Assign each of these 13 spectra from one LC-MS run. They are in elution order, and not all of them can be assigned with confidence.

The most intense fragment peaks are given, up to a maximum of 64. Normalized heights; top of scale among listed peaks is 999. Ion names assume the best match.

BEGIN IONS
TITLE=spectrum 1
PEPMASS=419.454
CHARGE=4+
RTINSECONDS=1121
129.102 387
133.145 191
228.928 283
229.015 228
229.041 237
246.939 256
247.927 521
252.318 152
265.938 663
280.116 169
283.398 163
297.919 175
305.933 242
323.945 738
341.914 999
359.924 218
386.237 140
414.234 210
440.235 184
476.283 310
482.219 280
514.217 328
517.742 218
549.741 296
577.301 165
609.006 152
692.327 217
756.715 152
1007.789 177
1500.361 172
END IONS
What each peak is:
440.235 y4
476.283 b4
482.219 y9-CH4SO(2+)
514.217 y9(2+)
517.742 y10-CH4SO(2+)
549.741 y10(2+)
577.301 y5
692.327 y6
Candidate peptides:
* KYLATASTM[Oxidation]DHARHG, 90%
Calculated monoisotopic mass: 1673.7944 Da
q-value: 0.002

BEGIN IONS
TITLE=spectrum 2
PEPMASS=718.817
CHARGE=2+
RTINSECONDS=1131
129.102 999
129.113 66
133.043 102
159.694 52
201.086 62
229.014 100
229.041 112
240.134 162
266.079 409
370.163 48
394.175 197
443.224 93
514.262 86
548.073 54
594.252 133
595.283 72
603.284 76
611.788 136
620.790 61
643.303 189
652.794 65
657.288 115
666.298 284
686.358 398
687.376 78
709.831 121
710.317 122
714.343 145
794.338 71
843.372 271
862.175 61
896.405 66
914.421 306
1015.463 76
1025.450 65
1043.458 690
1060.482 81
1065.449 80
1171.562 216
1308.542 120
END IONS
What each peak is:
133.043 immonium C(cam)
201.086 EA internal
266.079 y2
394.175 y3
443.224 b5
514.262 b6
594.252 y5
643.303 b7
657.288 b13-H2O(2+)
666.298 b13(2+)
710.317 prec-NH3(2+)
714.343 b8
794.338 y7
843.372 b9
896.405 b10-H2O
914.421 b10
1015.463 a11
1025.450 b11-H2O
1043.458 b11
1065.449 y10
1171.562 b12
1308.542 y13
Candidate peptides:
* KGGEAAEAEAEKC[Carbamidomethyl]S, 99%
Calculated monoisotopic mass: 1435.6249 Da
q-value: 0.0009

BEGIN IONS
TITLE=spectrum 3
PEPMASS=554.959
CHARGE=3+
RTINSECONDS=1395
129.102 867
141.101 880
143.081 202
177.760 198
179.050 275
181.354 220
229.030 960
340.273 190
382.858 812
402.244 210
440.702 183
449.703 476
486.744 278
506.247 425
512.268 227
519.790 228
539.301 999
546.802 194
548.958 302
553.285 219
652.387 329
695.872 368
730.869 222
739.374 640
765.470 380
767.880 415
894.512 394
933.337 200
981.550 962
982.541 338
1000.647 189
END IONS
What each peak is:
402.244 y3
440.702 b9-H2O(2+)
449.703 b9(2+)
506.247 b10(2+)
539.301 y4
548.958 prec-H2O(3+)
652.387 y5
695.872 y12(2+)
765.470 y6
767.880 y14(2+)
894.512 y7
981.550 y8
Candidate peptides:
* KSGGASH[Carbamidomethyl]SELIHNLR, 45%
* [Carbamidomethyl]-KSGGASHSELIHNLR, 20%
* K[Carbamidomethyl]SGGASHSELIHNLR, 5%
Localization is not certain.

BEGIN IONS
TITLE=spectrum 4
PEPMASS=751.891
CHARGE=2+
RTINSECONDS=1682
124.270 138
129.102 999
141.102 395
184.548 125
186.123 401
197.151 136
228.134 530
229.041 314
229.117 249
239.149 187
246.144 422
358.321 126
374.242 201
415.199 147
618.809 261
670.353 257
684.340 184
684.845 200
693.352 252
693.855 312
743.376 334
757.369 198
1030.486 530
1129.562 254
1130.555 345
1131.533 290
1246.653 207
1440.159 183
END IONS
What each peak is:
186.123 b1
228.134 y2-H2O
229.117 y2-NH3
239.149 b2-H2O
246.144 y2
374.242 y3
670.353 b6
684.340 b13-H2O(2+)
684.845 b13-NH3(2+)
693.352 b13(2+)
693.855 b13(2+) 13C
743.376 prec-NH3(2+)
757.369 b7
1030.486 b10
1129.562 b11
Candidate peptides:
* [Carbamidomethyl]-KAANEVSSADVKQV, 20%
* K[Carbamidomethyl]AANEVSSADVKQV, 10%
* KAANE[Carbamidomethyl]VSSADVKQV, 5%
Localization is not certain.

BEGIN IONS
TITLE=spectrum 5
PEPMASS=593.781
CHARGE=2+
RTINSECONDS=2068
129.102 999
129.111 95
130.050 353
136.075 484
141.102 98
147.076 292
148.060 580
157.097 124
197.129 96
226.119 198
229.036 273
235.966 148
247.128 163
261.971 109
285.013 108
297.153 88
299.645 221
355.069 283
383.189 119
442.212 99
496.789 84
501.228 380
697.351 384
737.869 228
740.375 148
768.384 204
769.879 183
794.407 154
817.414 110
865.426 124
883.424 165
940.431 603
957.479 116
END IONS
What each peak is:
129.102 GV-CO internal
130.050 y1-H2O
148.060 y1
157.097 GV internal
197.129 PV internal
226.119 b2-H2O
247.128 y2
299.645 b5(2+)
383.189 PVAD internal
442.212 b8(2+)
501.228 b4
697.351 b6
768.384 b7
883.424 b8
940.431 b9
Candidate peptides:
* KDE[Carbamidomethyl]APVADGVE, 45%
* KD[Carbamidomethyl]EAPVADGVE, 25%
Localization is not certain.

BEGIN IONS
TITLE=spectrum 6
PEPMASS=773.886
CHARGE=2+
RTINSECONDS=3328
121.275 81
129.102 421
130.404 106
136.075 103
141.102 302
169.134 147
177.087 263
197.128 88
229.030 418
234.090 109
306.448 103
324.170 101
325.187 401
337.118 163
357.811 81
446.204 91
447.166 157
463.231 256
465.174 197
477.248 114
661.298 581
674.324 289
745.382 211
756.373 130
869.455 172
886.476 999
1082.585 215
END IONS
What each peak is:
136.075 immonium Y
169.134 PV-CO internal
177.087 y2
197.128 PV internal
325.187 PVQ internal
337.118 y3
446.204 b3-NH3
447.166 y4-H2O
463.231 b3
465.174 y4
661.298 y6
674.324 b5
756.373 b6-NH3
869.455 b7-NH3
886.476 b7
1082.585 b9
Candidate peptides:
* [Carbamidomethyl]-KYNPNVLPVQC[Carbamidomethyl]TG, 35%
* K[Carbamidomethyl]YNPNVLPVQC[Carbamidomethyl]TG, 10%
Localization is not certain.

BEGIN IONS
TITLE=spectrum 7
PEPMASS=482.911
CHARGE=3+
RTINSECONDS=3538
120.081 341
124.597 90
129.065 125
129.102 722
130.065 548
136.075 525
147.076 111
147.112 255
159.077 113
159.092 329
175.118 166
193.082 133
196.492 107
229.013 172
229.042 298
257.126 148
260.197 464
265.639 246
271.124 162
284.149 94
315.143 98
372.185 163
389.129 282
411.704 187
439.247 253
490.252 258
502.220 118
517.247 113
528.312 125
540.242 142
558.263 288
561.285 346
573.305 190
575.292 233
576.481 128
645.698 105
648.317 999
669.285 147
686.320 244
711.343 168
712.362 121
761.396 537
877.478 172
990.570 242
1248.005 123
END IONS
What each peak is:
129.102 y1-H2O
147.112 y1
159.092 immonium W
260.197 y2
271.124 b4-NH3(2+)
372.185 b3
389.129 SADD internal
490.252 y4
558.263 b4
561.285 y5
648.317 y6
686.320 b5
761.396 y7
Candidate peptides:
* KN[Deamidated]QWQLSADDLK, 80%
* KNQ[Deamidated]WQLSADDLK, 20%
Localization is not certain.

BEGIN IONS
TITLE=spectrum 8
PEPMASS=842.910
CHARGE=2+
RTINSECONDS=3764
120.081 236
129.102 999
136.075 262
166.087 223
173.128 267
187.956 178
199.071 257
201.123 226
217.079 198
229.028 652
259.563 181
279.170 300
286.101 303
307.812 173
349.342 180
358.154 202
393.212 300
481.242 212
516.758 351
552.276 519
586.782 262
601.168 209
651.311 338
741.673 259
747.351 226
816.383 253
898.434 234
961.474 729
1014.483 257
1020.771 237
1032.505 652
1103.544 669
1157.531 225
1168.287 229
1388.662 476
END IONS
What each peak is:
120.081 immonium F
136.075 immonium Y
166.087 y1
173.128 SL-CO internal
199.071 SE-H2O internal
201.123 SL internal
217.079 SE internal
279.170 y2
393.212 b3
481.242 b10(2+)
516.758 b11(2+)
552.276 b12(2+)
586.782 b13-H2O(2+)
651.311 b14-H2O(2+)
816.383 b8-NH3
961.474 b10
1032.505 b11
1103.544 b12
Candidate peptides:
* KYTPSGQAGAAASESLF, 90%
Calculated monoisotopic mass: 1683.8104 Da
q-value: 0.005

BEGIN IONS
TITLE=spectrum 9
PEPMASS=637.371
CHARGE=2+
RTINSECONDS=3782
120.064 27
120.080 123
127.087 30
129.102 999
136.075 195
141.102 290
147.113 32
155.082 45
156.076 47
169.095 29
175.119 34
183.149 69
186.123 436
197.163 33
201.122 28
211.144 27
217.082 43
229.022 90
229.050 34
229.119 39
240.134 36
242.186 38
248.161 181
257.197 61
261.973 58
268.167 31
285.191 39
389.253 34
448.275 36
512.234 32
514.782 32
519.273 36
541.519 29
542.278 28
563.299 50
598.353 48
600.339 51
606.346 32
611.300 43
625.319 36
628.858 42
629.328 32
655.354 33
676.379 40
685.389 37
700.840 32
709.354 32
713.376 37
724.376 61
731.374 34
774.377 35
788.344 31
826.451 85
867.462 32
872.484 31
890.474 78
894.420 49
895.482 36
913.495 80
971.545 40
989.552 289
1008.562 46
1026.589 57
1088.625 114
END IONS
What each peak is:
120.064 y1
186.123 b1
248.161 y2
257.197 a2
268.167 b2-NH3
285.191 b2
448.275 y4
563.299 y5
598.353 b5
628.858 prec-NH3(2+)
676.379 y6
826.451 b7
872.484 y8-H2O
890.474 y8
895.482 b8-H2O
913.495 b8
971.545 y9-H2O
989.552 y9
1008.562 b9-H2O
1026.589 b9
1088.625 y10
Candidate peptides:
* [Carbamidomethyl]-KVVDVLDSIKT, 55%
* K[Carbamidomethyl]VVDVLDSIKT, 35%
Localization is not certain.

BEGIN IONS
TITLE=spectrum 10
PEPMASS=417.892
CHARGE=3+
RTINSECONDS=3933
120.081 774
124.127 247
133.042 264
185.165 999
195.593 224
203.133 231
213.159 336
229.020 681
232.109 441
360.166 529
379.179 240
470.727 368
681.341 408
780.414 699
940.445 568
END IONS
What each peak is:
120.081 immonium F
133.042 immonium C(cam)
185.165 a2
213.159 b2
360.166 y3
470.727 y8(2+)
681.341 y6
780.414 y7
940.445 y8
Candidate peptides:
* VLVC[Carbamidomethyl]VLAHHFG, 99%
Calculated monoisotopic mass: 1250.6594 Da
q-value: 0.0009

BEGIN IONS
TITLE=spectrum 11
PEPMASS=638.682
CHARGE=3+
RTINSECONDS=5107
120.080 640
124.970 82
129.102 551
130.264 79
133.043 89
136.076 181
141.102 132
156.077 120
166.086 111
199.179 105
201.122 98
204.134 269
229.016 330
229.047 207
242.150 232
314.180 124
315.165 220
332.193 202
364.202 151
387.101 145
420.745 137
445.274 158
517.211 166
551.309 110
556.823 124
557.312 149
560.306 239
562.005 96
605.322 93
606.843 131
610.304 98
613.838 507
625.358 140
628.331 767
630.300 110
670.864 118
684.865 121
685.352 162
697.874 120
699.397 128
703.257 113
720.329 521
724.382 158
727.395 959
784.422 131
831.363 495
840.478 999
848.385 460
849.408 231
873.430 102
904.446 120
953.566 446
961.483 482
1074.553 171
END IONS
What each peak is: nothing assigned
Candidate peptides: no confident match

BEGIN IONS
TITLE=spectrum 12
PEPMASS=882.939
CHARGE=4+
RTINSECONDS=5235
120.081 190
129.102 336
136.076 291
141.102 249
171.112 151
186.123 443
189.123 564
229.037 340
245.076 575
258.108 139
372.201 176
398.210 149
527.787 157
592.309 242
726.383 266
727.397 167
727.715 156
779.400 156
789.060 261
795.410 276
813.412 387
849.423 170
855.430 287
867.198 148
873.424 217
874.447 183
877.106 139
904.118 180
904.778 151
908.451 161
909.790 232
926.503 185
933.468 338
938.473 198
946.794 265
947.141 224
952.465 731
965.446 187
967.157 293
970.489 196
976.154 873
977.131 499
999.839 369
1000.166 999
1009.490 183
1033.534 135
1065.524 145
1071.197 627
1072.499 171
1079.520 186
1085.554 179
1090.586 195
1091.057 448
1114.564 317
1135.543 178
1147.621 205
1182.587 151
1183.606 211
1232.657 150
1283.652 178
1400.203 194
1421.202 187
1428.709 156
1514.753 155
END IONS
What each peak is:
136.076 immonium Y
171.112 y2-H2O
186.123 b1
189.123 y2
245.076 DE internal
258.108 QE internal
372.201 b2
398.210 b7-H2O(2+)
527.787 b9(2+)
592.309 b10(2+)
726.383 b6
795.410 b7-H2O
813.412 b7
855.430 b22(3+)
909.790 b23(3+)
926.503 b8
933.468 b24(3+)
952.465 b25(3+)
965.446 y10
976.154 b26(3+)
999.839 b27(3+)
1000.166 b27(3+) 13C
1071.197 b29(3+)
1182.587 b20(2+)
1183.606 b10
Candidate peptides:
* [Carbamidomethyl]-KWSGPLSLQEVDEQPQHPLHVTYAGAAVDELG, 70%
* K[Carbamidomethyl]WSGPLSLQEVDEQPQHPLHVTYAGAAVDELG, 20%
Localization is not certain.

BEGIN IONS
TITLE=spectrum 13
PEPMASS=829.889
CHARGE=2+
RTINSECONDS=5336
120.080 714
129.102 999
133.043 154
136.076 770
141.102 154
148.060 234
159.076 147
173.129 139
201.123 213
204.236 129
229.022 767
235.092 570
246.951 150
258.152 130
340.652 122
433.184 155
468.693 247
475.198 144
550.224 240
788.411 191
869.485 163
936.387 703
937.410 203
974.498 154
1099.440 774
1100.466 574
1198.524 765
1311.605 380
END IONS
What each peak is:
120.080 immonium F
133.043 immonium C(cam)
136.076 immonium Y
148.060 y1
173.129 LS-CO internal
201.123 LS internal
235.092 y2
433.184 b6(2+)
468.693 b7(2+)
475.198 b3
550.224 b8(2+)
936.387 b7
1099.440 b8
1198.524 b9
1311.605 b10
Candidate peptides:
* KC[Carbamidomethyl]E[Carbamidomethyl]FQDAYVLLSE, 60%
* KC[Carbamidomethyl]EFQD[Carbamidomethyl]AYVLLSE, 10%
Localization is not certain.

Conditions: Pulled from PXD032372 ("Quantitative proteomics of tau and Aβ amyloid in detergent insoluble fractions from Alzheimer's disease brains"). The analysed material came from Homo sapiens. Experimental condition: material: frontal cortex; clinical group: Alzheimer's disease. The peptides come from proteins digested with Lys-N. Instrument and fragmentation method: Orbitrap Eclipse, HCD.